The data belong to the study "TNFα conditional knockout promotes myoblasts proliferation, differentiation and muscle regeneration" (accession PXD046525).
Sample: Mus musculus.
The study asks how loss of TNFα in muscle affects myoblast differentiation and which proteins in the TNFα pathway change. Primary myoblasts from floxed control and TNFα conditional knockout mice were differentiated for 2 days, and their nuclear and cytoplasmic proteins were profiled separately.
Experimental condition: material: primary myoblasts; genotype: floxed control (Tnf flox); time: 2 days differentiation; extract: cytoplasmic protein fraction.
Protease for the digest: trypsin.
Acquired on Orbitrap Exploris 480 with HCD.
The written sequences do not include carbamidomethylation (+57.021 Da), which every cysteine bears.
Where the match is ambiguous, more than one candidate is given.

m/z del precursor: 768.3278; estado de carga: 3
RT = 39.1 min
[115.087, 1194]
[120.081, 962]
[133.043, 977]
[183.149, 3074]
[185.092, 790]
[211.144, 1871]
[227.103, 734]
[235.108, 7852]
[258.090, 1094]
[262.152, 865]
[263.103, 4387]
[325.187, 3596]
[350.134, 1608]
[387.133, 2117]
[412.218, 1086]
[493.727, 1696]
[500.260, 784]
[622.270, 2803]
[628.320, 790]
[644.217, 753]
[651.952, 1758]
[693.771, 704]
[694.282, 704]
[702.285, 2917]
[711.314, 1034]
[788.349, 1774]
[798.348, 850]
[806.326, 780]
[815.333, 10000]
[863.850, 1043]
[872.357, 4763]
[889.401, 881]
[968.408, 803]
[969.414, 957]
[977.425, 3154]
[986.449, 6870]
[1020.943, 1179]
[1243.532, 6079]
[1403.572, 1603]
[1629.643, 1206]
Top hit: DFSPINPECPCPTCQTHSR (99%)
Formula: C94H143N29O33S3; Mass error: +2.2 ppm; Matched intensity: 97%; Cleavages seen: 12 of 18; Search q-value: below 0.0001; Observed mass: 2301.962 Da; Order not shown by the fragments: D1-F2, P4-I5, P7-E8, P10-C11, T16-H17, S18-R19
Peaks accounted for: 262.152: y2 +SR | 500.260: y4 +TH | 628.320: y5 +Q | 788.349: y6 +C | 889.401: y7 +T | 986.449: y8 +P | 493.727: y8 2+ | 1243.532: y10 +PC | 622.270: y10 2+ | 1403.572: y11 +C | 702.285: y11 2+ | 1629.643: y13 +PE | 815.333: y13 2+ | 872.357: y14 2+ +N | 977.425: y16 2+ +PI | 651.952: y16 3+ | 1020.943: y17 2+ +S | 263.103: b2 +DF | 350.134: b3 +S | 969.414: y8-NH3 | 693.771: y11-NH3 2+ | 806.326: y13-H2O 2+ | 863.850: y14-NH3 2+ | 968.408: y16-H2O 2+ | 235.108: a2 | 183.149: internal PI-CO | 185.092: internal SP | 211.144: internal PI | 227.103: internal PE | 258.090: internal CP | 325.187: internal PIN | 387.133: internal PEC | 412.218: internal SPIN | 644.217: internal PECPC | 711.314: internal PINPEC | 120.081: immonium F | 133.043: immonium C(cam)